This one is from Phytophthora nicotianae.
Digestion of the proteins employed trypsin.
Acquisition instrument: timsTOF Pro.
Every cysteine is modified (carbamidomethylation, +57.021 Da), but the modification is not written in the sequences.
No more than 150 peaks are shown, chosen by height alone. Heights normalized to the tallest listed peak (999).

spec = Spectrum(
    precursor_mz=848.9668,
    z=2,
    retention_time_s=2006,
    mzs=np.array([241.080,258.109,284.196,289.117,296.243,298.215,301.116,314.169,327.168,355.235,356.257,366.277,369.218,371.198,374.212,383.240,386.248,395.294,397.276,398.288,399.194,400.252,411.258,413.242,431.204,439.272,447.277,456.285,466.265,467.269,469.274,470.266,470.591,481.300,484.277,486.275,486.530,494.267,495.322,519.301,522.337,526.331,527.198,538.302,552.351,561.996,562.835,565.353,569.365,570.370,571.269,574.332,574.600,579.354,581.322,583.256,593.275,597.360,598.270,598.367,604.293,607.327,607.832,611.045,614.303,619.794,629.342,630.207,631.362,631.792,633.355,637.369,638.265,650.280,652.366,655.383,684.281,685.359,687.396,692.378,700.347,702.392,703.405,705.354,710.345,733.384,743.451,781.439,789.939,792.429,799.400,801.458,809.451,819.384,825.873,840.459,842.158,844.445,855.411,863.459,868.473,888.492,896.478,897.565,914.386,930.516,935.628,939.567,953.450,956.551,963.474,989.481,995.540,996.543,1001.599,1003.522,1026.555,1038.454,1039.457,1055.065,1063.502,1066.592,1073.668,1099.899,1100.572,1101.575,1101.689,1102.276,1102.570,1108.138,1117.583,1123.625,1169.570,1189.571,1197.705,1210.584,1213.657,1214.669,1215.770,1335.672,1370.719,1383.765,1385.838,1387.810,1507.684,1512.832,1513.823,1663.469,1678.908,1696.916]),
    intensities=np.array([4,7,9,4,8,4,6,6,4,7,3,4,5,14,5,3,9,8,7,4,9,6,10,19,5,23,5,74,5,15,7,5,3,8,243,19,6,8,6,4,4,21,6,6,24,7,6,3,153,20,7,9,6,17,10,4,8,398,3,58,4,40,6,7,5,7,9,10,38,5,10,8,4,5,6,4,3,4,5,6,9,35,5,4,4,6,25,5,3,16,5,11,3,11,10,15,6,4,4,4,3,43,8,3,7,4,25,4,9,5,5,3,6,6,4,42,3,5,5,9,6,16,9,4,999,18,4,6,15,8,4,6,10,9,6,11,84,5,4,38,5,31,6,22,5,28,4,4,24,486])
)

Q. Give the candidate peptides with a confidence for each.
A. LAEGLIPDSVAGSLAQR [0.99]

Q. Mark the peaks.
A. {"258.109": "internal AEG", "284.196": "internal GLI", "314.169": "b(3)", "371.198": "b(4)", "374.212": "y(3)", "413.242": "internal EGLI", "456.285": "a(5)", "466.265": "b(5)-H2O", "470.266": "y(4)-NH3", "484.277": "b(5)", "569.365": "a(6)", "570.370": "a(6)+i", "574.332": "y(5)", "579.354": "b(6)-H2O", "597.360": "b(6)", "598.367": "b(6)+i", "607.327": "y(12)^2", "607.832": "y(12)^2+i", "631.362": "y(6)", "685.359": "y(7)-NH3", "692.378": "y(14)^2", "702.392": "y(7)", "792.429": "y(16)^2", "801.458": "y(8)", "809.451": "b(8)", "840.459": "prec-NH3^2", "888.492": "y(9)", "896.478": "b(9)", "995.540": "b(10)", "996.543": "b(10)+i", "1003.522": "y(10)", "1066.592": "b(11)", "1100.572": "y(11)", "1101.575": "y(11)+i", "1102.570": "y(11)+2i", "1213.657": "y(12)", "1214.669": "y(12)+i", "1383.765": "y(14)", "1512.832": "y(15)", "1513.823": "y(15)+i"}